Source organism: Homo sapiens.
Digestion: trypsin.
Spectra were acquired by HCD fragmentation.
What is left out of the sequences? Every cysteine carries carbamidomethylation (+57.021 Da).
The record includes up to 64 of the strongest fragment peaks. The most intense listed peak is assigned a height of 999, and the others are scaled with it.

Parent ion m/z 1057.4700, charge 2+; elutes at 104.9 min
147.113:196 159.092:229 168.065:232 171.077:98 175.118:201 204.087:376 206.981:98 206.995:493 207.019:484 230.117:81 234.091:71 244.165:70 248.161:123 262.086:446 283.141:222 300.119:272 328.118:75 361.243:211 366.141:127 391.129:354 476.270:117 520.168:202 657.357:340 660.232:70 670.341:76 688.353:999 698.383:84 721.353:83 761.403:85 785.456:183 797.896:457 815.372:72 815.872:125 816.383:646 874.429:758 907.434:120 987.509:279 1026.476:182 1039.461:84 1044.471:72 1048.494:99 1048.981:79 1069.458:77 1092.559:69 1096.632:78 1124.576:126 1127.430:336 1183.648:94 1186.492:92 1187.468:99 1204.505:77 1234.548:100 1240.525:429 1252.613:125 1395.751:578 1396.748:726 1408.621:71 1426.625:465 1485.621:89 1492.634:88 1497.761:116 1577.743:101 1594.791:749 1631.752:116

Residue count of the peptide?
Its length is 19 residues.

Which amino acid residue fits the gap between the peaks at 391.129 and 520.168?
Delta = 129.039; match: glutamate (E) (residue mass 129.043).

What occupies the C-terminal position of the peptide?
Lysine, K.

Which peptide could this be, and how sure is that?
TCEEPASSGAHIWPDDITK
Reliability: near certain, 99%
Close rivals: none

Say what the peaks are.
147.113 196 y1
159.092 229 imm(W)
168.065 232 unknown
171.077 98 unknown
175.118 201 unknown
204.087 376 unknown
206.981 98 unknown
206.995 493 unknown
207.019 484 unknown
230.117 81 unknown
234.091 71 a2
244.165 70 unknown
248.161 123 y2
262.086 446 b2
283.141 222 unknown
300.119 272 unknown
328.118 75 unknown
361.243 211 y3
366.141 127 unknown
391.129 354 b3
476.270 117 y4
520.168 202 b4
657.357 340 unknown
660.232 70 unknown
670.341 76 y12++
688.353 999 y6
698.383 84 unknown
721.353 83 unknown
761.403 85 unknown
785.456 183 unknown
797.896 457 y15++
815.372 72 unknown
815.872 125 unknown
816.383 646 unknown
874.429 758 y7
907.434 120 unknown
987.509 279 y8
1026.476 182 unknown
1039.461 84 unknown
1044.471 72 unknown
1048.494 99 unknown
1048.981 79 prec-NH3++
1069.458 77 unknown
1092.559 69 unknown
1096.632 78 unknown
1124.576 126 y9
1127.430 336 b11
1183.648 94 unknown
1186.492 92 unknown
1187.468 99 unknown
1204.505 77 unknown
1234.548 100 unknown
1240.525 429 b12
1252.613 125 y11
1395.751 578 unknown
1396.748 726 unknown
1408.621 71 b13-H2O
1426.625 465 b13
1485.621 89 unknown
1492.634 88 unknown
1497.761 116 y14
1577.743 101 y15-NH3
1594.791 749 y15
1631.752 116 unknown

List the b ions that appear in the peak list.
b2, b3, b4, b11, b12 and b13.